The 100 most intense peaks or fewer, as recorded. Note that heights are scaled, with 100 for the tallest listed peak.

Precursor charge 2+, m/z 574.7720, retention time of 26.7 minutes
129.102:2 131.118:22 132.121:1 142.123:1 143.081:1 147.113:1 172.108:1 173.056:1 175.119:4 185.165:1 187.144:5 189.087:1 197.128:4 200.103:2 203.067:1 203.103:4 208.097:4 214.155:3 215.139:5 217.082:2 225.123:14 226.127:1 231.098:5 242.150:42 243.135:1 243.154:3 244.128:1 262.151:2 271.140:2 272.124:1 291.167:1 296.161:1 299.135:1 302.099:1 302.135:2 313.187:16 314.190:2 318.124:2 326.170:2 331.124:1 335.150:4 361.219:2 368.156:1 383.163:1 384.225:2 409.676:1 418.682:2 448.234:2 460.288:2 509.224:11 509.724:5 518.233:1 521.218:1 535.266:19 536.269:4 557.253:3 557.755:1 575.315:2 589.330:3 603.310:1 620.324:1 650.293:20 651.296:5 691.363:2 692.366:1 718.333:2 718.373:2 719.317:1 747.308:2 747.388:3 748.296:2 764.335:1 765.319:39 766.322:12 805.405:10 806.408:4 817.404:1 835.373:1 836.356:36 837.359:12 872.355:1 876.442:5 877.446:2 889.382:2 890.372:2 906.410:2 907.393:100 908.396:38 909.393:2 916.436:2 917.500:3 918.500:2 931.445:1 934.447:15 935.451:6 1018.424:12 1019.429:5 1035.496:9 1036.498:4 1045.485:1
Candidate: LQAAN[+0.9840]DSIC[+57.0215]R
Certainty: 0.99
Taxon: Mus musculus
Peak labels:
ion	m/z
y8	907.393
b2	242.150
y6	765.319
y8 iso1	908.396
y7	836.356
y5	650.293
y4	535.266
b3	313.187
b2-NH3	225.123
y7 iso1	837.359
y6 iso1	766.322
y9-NH3	1018.424
y9-H2O²⁺	509.224
y9-NH3 iso1	1019.429
y9-H2O²⁺ iso1	509.724
y5 iso1	651.296
y1	175.119
y2	335.150
y4 iso1	536.269
a2	214.155
b2 iso1	243.154
int QA	200.103
y8-H2O	889.382
y2-NH3	318.124
y3	448.234
int QAA	271.140
y7²⁺	418.682
y8 iso2	909.393
y6-NH3	748.296
y8-NH3	890.372
b4	384.225
b3 iso1	314.190
y6-H2O	747.308
b3-NH3	296.161
int QA-CO	172.108
int AN[+0.9840]D	302.099
y9²⁺	518.233
y6²⁺	383.163
int AA	143.081
b2-NH3 iso1	226.127
int DS	203.067
y7-H2O²⁺	409.676

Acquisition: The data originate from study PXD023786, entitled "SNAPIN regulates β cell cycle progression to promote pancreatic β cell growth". Species sampled: Mus musculus. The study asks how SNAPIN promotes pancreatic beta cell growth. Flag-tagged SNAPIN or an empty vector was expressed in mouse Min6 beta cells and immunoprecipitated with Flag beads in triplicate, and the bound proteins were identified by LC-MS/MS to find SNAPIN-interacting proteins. Experimental condition: strain: Min6; material: pancreatic beta cell line cells; treatment: anti-Flag pull-down; extract: Flag immunoprecipitation eluate. Peptides were generated by digestion with trypsin. These are HCD spectra acquired on Orbitrap Fusion Lumos.